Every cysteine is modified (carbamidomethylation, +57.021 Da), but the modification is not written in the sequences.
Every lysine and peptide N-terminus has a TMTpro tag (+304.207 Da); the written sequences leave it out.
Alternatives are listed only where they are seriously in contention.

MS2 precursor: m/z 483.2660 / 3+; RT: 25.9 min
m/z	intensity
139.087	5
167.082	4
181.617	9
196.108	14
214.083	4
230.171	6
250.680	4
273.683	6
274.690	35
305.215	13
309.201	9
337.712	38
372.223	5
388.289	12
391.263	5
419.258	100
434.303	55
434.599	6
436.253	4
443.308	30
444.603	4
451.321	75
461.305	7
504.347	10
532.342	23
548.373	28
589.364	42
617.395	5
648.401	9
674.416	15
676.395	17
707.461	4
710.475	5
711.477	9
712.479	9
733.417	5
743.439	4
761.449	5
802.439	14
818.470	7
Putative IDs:
#1 NLGSGS(ph)PK (99%)
Mods: phosphorylation on S6 | Error: +2.3 ppm | Backbone bonds with an ion: 7 of 7 | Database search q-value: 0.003 | From protein: Dihydropyrimidinase-related protein 2 (Dpysl2, A0AAQ4VMY7) | Protein positions: 22-29 | Observed mass: 1446.776 Da | Stretches of unproven order: none
Labelled peaks: y1 +K at 451.321; y2 +P at 548.373; y2(2+) at 274.690; b1 +N at 419.258; b2 +L at 532.342; b3 +G at 589.364; b4 +S at 676.395; b5 +G at 733.417; y3-H3PO4 at 617.395; y3-H3PO4(2+) at 309.201; y4-H3PO4 at 674.416; y4-H3PO4(2+) at 337.712; y5-H3PO4 at 761.449; y6-H3PO4 at 818.470; b6-H3PO4 at 802.439; a1 at 391.263; a2 at 504.347; a4 at 648.401; tag ion at 305.215

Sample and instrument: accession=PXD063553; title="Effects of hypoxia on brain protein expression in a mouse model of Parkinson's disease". The sample originates from Mus musculus. The study tests whether chronic continuous hypoxia (11% oxygen) prevents neurodegeneration in a mouse Parkinson's disease model made by intrastriatal injection of alpha-synuclein preformed fibrils, with alpha-synuclein monomer as the control. Substantia nigra proteomes and phosphoproteomes from four groups (monomer or fibril injection, each under normoxia or hypoxia) were quantified by TMTpro multiplexing. Sample conditions: strain: C57BL/6J; material: substantia nigra; extract: phosphopeptide enrichment (Fe-NTA); method: TMTpro multiplex, Orbitrap LC-MS/MS; mixed conditions: alpha-synuclein monomer or preformed fibril injection, normoxia (21% oxygen) or hypoxia (11% oxygen). The proteins had been digested by trypsin. The fragments were produced by HCD.